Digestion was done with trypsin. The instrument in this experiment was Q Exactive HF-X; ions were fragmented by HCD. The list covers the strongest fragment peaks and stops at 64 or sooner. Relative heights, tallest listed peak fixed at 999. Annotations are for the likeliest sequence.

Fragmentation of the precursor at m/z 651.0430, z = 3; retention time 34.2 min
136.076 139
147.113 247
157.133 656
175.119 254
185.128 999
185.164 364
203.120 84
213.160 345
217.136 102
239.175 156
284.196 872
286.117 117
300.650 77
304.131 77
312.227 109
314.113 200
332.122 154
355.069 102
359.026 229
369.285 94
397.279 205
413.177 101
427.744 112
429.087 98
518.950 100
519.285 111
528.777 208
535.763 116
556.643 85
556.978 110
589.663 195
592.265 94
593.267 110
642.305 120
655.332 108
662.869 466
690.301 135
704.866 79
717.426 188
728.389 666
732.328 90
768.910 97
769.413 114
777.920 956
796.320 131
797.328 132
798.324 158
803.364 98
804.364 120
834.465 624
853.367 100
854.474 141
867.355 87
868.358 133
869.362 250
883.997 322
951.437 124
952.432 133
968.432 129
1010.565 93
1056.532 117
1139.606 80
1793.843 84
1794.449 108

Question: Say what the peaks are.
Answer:
mz,ion
147.113,y1
717.426,y7
854.474,y8
427.744,y8^2
1010.565,y10
1139.606,y11
662.869,y13^2
728.389,y14^2
777.920,y15^2
834.465,y16^2
556.643,y16^3
883.997,y17^2
185.128,b2
284.196,b3
397.279,b4
768.910,y15-H2O^2
769.413,y15-NH3^2
157.133,a2
369.285,a4
185.164,internal LV-CO
213.160,internal LV
312.227,internal VIV
556.978,y16^3 iso1

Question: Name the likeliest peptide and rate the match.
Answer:
1. ALVIVMGKEGVHGGTLNKK - confident, 99%